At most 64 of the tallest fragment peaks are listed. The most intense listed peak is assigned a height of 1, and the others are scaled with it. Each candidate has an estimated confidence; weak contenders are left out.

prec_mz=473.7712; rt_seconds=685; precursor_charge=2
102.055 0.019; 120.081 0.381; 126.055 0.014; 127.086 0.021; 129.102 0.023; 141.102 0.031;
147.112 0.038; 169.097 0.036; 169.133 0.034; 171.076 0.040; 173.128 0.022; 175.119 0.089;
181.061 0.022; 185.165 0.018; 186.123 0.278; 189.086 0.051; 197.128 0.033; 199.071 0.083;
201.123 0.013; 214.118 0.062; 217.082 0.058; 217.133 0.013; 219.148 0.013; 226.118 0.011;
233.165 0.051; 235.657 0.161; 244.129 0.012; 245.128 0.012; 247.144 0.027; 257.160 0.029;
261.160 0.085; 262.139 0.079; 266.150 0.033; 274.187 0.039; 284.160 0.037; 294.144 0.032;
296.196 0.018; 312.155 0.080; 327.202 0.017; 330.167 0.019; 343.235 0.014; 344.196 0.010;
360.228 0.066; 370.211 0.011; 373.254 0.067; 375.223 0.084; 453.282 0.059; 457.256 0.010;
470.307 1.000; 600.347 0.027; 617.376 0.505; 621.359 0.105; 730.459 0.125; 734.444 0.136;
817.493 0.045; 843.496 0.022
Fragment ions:
mz,ion
175.119,y1
274.187,y2
373.254,y3
470.307,y4
235.657,y4++
617.376,y5
730.459,y6
817.493,y7
217.082,b2
330.167,b3
257.160,y2-NH3
453.282,y4-NH3
600.347,y5-NH3
199.071,b2-H2O
312.155,b3-H2O
102.055,a1
189.086,a2
169.133,internal-PV-CO
173.128,internal-SI-CO
197.128,internal-PV
201.123,internal-SI
217.133,internal-FP-CO
233.165,internal-IF-CO
245.128,internal-FP
261.160,internal-IF
296.196,internal-PVV
344.196,internal-FPV
120.081,imm. F
Best match: ESIFPVVR (0.99)
Mods: none
Elemental formula: C44H71N11O12
Theoretical neutral mass: 945.5284 Da
Precursor error: -0.5 ppm
Matched intensity: 71%
Backbone bonds with an ion: 7 of 7
Precursor neutral mass: 945.528 Da

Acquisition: Protease for the digest: trypsin. The instrument used was Orbitrap Fusion Lumos.